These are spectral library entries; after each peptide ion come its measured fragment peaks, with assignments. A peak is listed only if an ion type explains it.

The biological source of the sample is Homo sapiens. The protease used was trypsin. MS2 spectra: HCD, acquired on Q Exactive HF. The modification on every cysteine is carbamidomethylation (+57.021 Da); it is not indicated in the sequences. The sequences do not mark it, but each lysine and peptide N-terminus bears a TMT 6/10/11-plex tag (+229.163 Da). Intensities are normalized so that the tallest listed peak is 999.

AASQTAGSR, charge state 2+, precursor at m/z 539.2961
112.087	235	imm R-NH3
158.092	405	y1-NH3+
175.119	787	y1+
216.098	132	internal AGS
230.170	999	intact tag
245.124	63	y2-NH3+
273.212	362	a1+
301.207	270	b1+
302.146	184	y3-NH3+
344.249	148	a2+
372.244	204	b2+
459.278	102	b3+
587.334	224	b4+
660.387	93	a5+
670.370	107	b5-H2O+
688.382	163	b5+
706.347	94	y7+
777.383	248	y8+
816.440	76	b7+
Certainty: near certain

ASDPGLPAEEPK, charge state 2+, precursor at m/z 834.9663
141.102	33	internal PA-CO
155.081	42	internal PG
169.097	60	internal PA
230.170	596	intact tag
259.092	18	internal EE
268.165	26	internal PGL
273.212	125	a1+
282.180	30	internal LPA
298.140	79	internal PAE
301.207	155	b1+
360.244	49	a2+
376.276	129	y1+
388.239	120	b2+
427.182	71	internal PAEE
473.328	753	y2+
485.255	50	b3-H2O+
503.266	999	b3+
584.360	71	y3-H2O+
600.319	31	b4+
602.371	68	y3+
629.345	34	a5+
639.330	17	b5-H2O+
657.340	202	b5+
731.414	50	y4+
742.429	195	a6+
770.424	133	b6+
802.452	25	y5+
881.492	21	y6-H2O+
899.503	213	y6+
938.513	18	b8+
1067.556	21	b9+
1166.661	97	y9+
1196.603	25	b10+
Certainty: near certain